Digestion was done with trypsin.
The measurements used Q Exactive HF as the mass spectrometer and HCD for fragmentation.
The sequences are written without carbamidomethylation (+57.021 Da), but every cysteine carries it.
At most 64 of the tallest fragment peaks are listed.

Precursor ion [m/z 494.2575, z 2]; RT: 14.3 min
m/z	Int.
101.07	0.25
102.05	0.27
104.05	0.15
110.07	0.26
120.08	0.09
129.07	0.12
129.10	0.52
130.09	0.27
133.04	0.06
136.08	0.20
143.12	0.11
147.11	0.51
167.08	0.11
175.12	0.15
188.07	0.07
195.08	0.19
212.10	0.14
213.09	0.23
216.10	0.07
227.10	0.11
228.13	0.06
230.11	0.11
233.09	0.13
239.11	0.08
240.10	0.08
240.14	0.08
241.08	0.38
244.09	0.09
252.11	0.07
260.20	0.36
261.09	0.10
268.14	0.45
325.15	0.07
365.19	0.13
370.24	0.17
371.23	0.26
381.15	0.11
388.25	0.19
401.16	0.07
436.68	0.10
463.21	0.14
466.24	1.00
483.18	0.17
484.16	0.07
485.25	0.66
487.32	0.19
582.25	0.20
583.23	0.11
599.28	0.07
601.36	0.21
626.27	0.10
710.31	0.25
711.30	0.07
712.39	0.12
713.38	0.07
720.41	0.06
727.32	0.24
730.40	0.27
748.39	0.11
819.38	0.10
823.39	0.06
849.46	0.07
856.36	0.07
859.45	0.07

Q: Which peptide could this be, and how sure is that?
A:
#1 QEENVQLK (confidence 99%)

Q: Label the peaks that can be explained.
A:
101.07: a_1
102.05: imm E
129.10: y_1-18
130.09: y_1-17
147.11: y_1
216.10: internal EN-28
228.13: internal VQ
230.11: a_2
240.10: b_2-18
241.08: b_2-17
244.09: internal EN
260.20: y_2
370.24: y_3-18
371.23: y_3-17
388.25: y_3
483.18: b_4-18
484.16: b_4-17
485.25: p-18^2+
487.32: y_4
582.25: b_5-18
583.23: b_5-17
601.36: y_5
710.31: b_6-18
712.39: y_6-18
713.38: y_6-17
730.40: y_6
823.39: b_7-18
859.45: y_7

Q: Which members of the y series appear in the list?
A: y1, y2, y3, y4, y5, y6 and y7.

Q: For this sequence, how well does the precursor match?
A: m/z calculated: 494.2589. Resulting error: -2.9 ppm.

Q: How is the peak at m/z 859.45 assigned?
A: m/z 859.45: y_7, the last 7 residues (EENVQLK), charge 1+.

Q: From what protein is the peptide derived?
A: Ribosome-binding protein 1-like (LOC116301044, A0A6P8IH09, Actinia tenebrosa), residues 370 to 377.